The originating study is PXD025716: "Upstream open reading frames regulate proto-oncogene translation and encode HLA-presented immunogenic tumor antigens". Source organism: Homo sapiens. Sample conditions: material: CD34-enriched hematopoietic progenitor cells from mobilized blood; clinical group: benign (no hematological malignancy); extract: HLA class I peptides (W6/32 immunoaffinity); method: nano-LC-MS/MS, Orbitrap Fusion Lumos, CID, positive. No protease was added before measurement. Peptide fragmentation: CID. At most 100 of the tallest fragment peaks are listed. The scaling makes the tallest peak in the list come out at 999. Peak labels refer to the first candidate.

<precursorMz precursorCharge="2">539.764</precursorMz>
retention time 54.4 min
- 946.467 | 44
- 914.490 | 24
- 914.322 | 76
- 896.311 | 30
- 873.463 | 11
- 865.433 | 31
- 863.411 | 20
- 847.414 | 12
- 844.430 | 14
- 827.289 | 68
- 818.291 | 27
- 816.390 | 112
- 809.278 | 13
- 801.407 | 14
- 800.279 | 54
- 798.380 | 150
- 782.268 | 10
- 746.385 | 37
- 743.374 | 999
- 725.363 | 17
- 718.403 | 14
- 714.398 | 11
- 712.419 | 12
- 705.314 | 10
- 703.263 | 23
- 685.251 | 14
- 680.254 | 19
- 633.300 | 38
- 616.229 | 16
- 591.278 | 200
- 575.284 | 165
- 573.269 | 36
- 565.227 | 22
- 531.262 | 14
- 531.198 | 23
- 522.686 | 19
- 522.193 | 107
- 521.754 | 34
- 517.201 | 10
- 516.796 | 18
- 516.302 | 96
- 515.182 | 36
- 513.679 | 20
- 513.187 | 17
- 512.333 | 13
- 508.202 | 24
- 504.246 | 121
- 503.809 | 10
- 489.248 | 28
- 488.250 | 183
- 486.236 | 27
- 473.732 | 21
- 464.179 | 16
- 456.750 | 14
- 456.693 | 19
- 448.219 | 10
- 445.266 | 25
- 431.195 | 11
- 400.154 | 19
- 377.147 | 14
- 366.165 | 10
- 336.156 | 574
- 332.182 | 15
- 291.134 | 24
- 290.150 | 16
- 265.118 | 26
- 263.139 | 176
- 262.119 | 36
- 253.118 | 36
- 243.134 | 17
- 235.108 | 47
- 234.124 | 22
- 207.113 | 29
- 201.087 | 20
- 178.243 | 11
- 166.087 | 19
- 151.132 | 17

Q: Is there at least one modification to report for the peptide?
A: Negative.

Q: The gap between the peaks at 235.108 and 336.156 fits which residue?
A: Difference 101.048, in line with threonine (T) (residue mass 101.048).

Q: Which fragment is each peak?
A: y1 166.087, a2 207.113, b2 235.108, y2 263.139, int. YT 265.118, b3 336.156, b5-H2O 486.236, y4 488.250, b5 504.246, b6-H2O 573.269, y5 575.284, b6 591.278, y7-H2O 725.363, y7 743.374, b8-H2O 798.380, b8 816.390

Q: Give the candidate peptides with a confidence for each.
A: AYTPASPQPF
Reliability: 0.99
Probable second peptide in the scan: NFDSTDM[+15.9949]SF [z=2] - y2 253.118, b2 262.119, b3 377.147, y3 400.154, b4 464.179, y4 515.182, b5 565.227, y5 616.229, b6 680.254, y6 703.263, y7 818.291, b7 827.289, b8 914.322